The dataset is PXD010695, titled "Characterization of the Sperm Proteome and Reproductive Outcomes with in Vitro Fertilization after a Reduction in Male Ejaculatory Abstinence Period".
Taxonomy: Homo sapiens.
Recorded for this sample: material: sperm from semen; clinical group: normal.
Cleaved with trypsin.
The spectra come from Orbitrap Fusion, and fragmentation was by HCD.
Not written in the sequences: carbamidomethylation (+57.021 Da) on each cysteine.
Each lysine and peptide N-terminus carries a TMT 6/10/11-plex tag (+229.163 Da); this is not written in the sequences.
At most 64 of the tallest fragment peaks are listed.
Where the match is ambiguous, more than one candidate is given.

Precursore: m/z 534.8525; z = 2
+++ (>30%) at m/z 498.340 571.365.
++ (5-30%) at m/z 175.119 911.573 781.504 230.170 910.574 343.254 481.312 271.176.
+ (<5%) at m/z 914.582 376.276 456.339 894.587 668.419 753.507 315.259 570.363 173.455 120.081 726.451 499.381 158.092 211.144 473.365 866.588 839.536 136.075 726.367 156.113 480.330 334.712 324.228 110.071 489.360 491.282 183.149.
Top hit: LLDPLLR, 0.98
Calculated monoisotopic mass: 1067.6906 Da; Precursor error: -0.1 ppm; Share of listed intensity explained: 84%; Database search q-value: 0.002; From protein: Neurofibromin (NF1, P21359); Protein's organism: Homo sapiens; Observed mass: 1067.690 Da; Order not fixed by the main ion series: none
Assigned peaks: 175.119 y1, 498.340 y4, 726.451 y6, 343.254 b1, 456.339 b2, 571.365 b3, 668.419 b4, 781.504 b5, 894.587 b6, 158.092 y1-17, 271.176 y2-17, 480.330 y4-18, 481.312 y4-17, 315.259 a1, 753.507 a5, 866.588 a6, 183.149 int PL-28, 211.144 int PL, 324.228 int PLL, 230.170 tag ion